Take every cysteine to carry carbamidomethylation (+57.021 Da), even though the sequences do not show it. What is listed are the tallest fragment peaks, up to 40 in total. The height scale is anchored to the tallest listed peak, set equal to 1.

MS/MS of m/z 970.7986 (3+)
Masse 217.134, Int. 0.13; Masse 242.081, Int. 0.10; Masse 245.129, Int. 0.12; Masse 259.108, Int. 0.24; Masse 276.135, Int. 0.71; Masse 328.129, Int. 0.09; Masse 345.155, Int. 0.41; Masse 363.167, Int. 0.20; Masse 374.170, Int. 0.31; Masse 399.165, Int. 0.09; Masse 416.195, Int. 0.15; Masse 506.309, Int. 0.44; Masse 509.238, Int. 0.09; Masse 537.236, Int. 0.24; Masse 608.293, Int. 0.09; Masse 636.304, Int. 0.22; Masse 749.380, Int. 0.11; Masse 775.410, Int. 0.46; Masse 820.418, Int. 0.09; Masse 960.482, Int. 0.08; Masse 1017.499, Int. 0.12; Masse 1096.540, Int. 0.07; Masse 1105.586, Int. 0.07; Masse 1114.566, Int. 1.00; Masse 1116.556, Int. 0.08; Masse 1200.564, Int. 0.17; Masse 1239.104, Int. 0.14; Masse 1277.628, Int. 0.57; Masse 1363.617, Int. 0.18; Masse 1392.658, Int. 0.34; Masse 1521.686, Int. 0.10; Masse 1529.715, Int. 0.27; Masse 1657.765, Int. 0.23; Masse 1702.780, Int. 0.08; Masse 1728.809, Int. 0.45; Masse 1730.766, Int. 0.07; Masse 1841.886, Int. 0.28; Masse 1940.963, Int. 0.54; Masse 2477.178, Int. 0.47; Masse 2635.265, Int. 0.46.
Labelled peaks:
m/z 506.31: y4
m/z 775.41: y7
m/z 960.48: y9
m/z 1114.57: y11
m/z 1277.63: y12
m/z 1392.66: y13
m/z 1529.72: y14
m/z 1657.77: y15
m/z 1728.81: y16
m/z 1841.89: y17
m/z 1940.96: y18
m/z 2477.18: y22
m/z 1239.10: y22++
m/z 2635.27: y24
m/z 276.14: b2
m/z 363.17: b3
m/z 259.11: b2-NH3
m/z 345.16: b3-H2O
m/z 416.20: b4-H2O
m/z 217.13: internal PF-CO
m/z 245.13: internal PF
m/z 374.17: internal PFE
m/z 537.24: internal PFEY
m/z 636.30: internal PFEYV
Call: FQSAPFEYVIAQHDYPGGQPGDLAFR
Certainty: almost certain, 99%
Other possibilities: -
PTMs: none
Chemical formula: C135H188N34O39
Calculated mass: 2909.3773 Da
Error: -1.1 ppm
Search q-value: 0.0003

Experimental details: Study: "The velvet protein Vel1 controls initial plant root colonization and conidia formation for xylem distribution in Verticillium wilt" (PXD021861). The sample material stems from Verticillium dahliae JR2. Sample details: strain: JR2; material: mycelium; medium: potato dextrose medium; time: 72 h growth; extract: GFP-Trap affinity pull-down. The digesting enzyme was trypsin. For these measurements the instrument was Q Exactive HF. The peak lists were processed by MaxQuant, which moves fragments of known charge to their 1+ m/z.